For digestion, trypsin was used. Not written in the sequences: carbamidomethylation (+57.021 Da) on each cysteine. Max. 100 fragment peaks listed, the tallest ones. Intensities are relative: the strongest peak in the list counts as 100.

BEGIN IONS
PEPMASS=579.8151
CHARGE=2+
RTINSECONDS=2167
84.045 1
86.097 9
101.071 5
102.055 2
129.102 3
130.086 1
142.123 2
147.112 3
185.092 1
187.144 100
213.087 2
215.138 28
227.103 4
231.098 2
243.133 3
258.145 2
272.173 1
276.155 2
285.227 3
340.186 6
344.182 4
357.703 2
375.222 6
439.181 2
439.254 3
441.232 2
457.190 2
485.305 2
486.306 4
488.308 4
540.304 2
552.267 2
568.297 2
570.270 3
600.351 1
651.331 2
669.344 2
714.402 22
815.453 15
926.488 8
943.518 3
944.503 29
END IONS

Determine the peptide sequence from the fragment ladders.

Precursor m/z 579.8151 at 2+ works out to 1157.616 Da neutral mass.

y series read C-terminus first; origin at water plus a proton (19.018):
y1 147.112: +128.094 = K
y2 276.155: +129.043 = E
y3 375.222: +99.067 = V
y4 488.308: +113.086 = L/I
y6 714.402: +226.094 = a gap that could be E + P
y7 815.453: +101.051 = T
y8 944.503: +129.050 = E
Going from the last y ion to the whole peptide (MH+): 214.12 = a gap that could be L/I + T

Start at 1.007 (a proton) and follow the b series from the N-terminus:
b2 215.138: +214.131 = a gap that could be L/I + T
b3 344.182: +129.044 = E

That gives [214.131]ET[226.094]LVEK; these steps do not settle the rest. L = Leu or Ile.

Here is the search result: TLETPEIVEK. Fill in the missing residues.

214.131 = TL (calculated 214.132)
226.094 = PE (calculated 226.095)
The whole peptide comes to 1157.618 Da, against 1157.616 measured.

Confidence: very high
Peak identities: 84.045 E-H2O immonium | 86.097 L/I immonium | 102.055 E immonium | 129.102 y1-H2O | 130.086 y1-NH3 | 147.112 y1 | 187.144 a2 | 213.087 int. ET-H2O | 215.138 b2 | 227.103 int. PE | 231.098 int. ET | 243.133 int. LE | 258.145 y2-H2O | 276.155 y2 | 340.186 int. PEI | 344.182 b3 | 357.703 y6 2+ | 375.222 y3 | 439.254 int. PEIV | 441.232 int. LETP | 457.190 int. ETPE | 488.308 y4 | 568.297 int. PEIVE | 714.402 y6 | 815.453 y7 | 926.488 y8-H2O | 944.503 y8